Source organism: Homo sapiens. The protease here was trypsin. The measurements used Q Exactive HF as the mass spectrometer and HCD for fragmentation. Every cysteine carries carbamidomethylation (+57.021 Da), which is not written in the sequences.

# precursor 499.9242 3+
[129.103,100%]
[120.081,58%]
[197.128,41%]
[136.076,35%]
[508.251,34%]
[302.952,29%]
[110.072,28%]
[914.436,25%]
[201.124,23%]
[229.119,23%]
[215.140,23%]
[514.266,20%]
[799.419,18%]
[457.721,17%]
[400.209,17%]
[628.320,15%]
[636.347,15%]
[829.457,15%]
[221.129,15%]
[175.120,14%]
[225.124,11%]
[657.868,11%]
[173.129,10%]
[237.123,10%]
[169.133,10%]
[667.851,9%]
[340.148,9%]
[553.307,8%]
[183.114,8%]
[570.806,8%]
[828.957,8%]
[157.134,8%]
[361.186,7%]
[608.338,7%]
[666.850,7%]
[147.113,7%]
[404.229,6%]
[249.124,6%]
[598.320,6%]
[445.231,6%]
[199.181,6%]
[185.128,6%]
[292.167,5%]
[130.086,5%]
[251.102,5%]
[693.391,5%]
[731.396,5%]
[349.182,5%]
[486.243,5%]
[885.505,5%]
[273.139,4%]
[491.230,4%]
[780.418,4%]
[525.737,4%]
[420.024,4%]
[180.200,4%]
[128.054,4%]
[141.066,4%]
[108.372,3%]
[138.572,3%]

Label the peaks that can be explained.
120.081 → immonium F
136.076 → immonium Y
175.120 → y1
201.124 → internal LD-28
215.140 → a2
225.124 → b2-18
229.119 → internal LD
292.167 → internal YK
340.148 → b3-18
361.186 → y3
400.209 → y6^2+
457.721 → y7^2+
491.230 → y4-17
508.251 → y4
514.266 → y8^2+
570.806 → y9^2+
628.320 → y10^2+
636.347 → y5
799.419 → y6
914.436 → y7

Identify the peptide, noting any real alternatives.
- ELDLIDYKFGER - near certain

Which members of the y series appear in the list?
y1, y3, y4, y5, y6, y7, y8, y9 and y10.